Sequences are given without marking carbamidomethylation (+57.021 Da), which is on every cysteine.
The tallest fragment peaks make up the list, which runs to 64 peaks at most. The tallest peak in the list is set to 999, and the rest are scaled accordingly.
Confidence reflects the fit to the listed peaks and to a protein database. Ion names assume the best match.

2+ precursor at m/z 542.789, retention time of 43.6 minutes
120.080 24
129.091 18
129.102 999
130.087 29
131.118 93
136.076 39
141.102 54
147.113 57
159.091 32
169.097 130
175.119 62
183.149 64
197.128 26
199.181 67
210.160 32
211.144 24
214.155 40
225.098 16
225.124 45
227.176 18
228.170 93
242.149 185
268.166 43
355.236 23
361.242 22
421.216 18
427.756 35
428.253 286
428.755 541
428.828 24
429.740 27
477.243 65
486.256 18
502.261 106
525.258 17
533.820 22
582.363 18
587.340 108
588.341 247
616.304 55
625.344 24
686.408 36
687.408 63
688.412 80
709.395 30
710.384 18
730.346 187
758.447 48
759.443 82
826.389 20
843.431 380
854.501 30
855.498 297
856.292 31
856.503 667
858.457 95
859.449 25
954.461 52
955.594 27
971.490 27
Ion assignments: 175.119: y1, 502.261: y4, 616.304: y5, 730.346: y6, 843.431: y7, 971.490: y8, 242.149: b2, 355.236: b3, 954.461: y8-NH3, 477.243: y8-H2O(2+), 225.124: b2-NH3, 214.155: a2
Top candidate: IQINNPTER
Estimated confidence: very high
Close rivals: -
Theoretical neutral mass: 1083.5673 Da
Explained intensity: 20%
Bond coverage: 6 of 8
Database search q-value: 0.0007
Observed mass: 1083.563 Da
Likely interfering peptide: KVPAVPETLK, 2+, precursor 541.33. Ions: 147.113: y1, 228.170: b2, 361.242: y3, 587.340: y5, 686.408: y6, 854.501: y8

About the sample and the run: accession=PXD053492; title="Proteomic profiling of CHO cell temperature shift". This sample is of Cricetulus griseus origin. Sample details: strain: CHO-K1 (monoclonal antibody producing); material: cells; medium: SFM-II; treatment: 37 °C (no shift). Protein digestion was performed with trypsin. Run on Orbitrap Eclipse, fragmented with HCD.